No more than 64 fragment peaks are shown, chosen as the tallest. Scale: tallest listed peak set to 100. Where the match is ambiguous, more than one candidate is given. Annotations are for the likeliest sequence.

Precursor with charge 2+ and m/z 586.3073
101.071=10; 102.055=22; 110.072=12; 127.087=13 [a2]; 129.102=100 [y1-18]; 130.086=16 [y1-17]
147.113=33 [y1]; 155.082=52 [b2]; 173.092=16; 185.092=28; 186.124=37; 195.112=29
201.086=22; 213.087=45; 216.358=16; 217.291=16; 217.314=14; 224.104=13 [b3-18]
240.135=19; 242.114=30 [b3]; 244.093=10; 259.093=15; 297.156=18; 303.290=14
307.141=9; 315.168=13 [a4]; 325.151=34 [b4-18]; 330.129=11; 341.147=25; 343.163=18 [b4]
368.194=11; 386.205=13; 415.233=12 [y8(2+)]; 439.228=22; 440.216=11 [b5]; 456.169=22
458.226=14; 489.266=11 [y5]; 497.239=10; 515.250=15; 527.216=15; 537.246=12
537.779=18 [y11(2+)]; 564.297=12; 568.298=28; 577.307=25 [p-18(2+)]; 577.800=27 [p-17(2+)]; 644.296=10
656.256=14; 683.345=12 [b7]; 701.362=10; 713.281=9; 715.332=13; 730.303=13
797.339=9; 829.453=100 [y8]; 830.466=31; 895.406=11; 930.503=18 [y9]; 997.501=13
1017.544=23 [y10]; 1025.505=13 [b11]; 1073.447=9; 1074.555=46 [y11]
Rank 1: PGSTPSRPSSAK - almost certain, 99%
PTMs: none; Theoretical neutral mass: 1170.5993 Da; Cleavages seen: 7 of 11; Observed mass: 1170.600 Da

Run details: Origin (species): Homo sapiens. Digestion was done with trypsin. MS2 spectra: HCD, acquired on Q Exactive HF.